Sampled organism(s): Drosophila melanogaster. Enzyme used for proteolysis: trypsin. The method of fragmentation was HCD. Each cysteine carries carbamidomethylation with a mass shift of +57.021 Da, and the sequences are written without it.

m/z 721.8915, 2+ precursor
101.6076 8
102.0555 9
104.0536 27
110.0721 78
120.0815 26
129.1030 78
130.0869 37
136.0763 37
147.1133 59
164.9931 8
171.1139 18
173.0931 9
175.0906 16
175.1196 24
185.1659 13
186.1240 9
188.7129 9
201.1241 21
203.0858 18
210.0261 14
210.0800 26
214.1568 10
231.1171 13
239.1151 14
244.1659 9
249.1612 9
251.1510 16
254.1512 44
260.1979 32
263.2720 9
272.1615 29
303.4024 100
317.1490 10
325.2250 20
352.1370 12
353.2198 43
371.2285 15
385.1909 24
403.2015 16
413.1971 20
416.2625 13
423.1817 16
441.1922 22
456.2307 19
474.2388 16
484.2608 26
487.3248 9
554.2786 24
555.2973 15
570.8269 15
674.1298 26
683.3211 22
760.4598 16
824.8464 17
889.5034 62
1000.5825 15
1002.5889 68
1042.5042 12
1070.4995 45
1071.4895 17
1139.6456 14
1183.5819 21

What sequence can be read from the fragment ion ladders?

The precursor's neutral mass is 1441.768 Da, given m/z 721.8915 and charge 2+.

y series from the C-terminal end, starting value H2O + H+ (19.018):
y1 147.1133: +128.0955 = K
y2 260.1979: +113.0846 = L/I
y4 487.3248: +227.1269 = a gap, perhaps A + R, or L/I + N, or Q + V
y ion 760.4598: +273.1350 = residues not identified by this step
y ion 889.5034: +129.0436 = E
y ion 1002.5889: +113.0855 = L/I
y ion 1139.6456: +137.0567 = H
Last y ion to whole peptide (MH+): 303.13 = a gap, perhaps M(+15.99) + R

Take a proton (1.007) as the start and read the b series from the N-terminus:
b2 203.0858: +202.0785 = a gap, perhaps A + M, or D + S, or T + T
b4 441.1922: +238.1064 = a gap, perhaps H + T
b5 554.2786: +113.0864 = L/I
b6 683.3211: +129.0425 = E
b ion 1070.4995: +387.1784 = residues not identified by this step
b ion 1183.5819: +113.0824 = L/I
From the final b ion to the full peptide (MH+, water subtracted): 241.18 = a gap, perhaps K + L/I

b 203.0858 plus y 1139.6456 differs from the neutral mass plus two protons by 101.05 = T
b 1070.4995 plus y 487.3248 differs from the neutral mass plus two protons by 114.04 = N

Result: [202.0785 Da]THLE[273.1350 Da]NLLK, incomplete where a mass is shown. Read L as L or I.

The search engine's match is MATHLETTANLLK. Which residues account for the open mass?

202.0785: MA, 202.078 by calculation
273.1350: TTA, 273.132 by calculation
Peptide mass: 1441.760 Da (calculated).

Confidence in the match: very strong
Fragment matches: 147.1133 y1 | 260.1979 y2 | 487.3248 y4 | 760.4598 y7 | 889.5034 y8 | 1002.5889 y9 | 1139.6456 y10 | 203.0858 b2 | 441.1922 b4 | 554.2786 b5 | 683.3211 b6 | 1070.4995 b10 | 1183.5819 b11 | 129.1030 y1-H2O | 130.0869 y1-NH3 | 423.1817 b4-H2O | 175.0906 a2 | 413.1971 a4 | 1042.5042 a10 | 102.0555 immonium E | 104.0536 immonium M | 110.0721 immonium H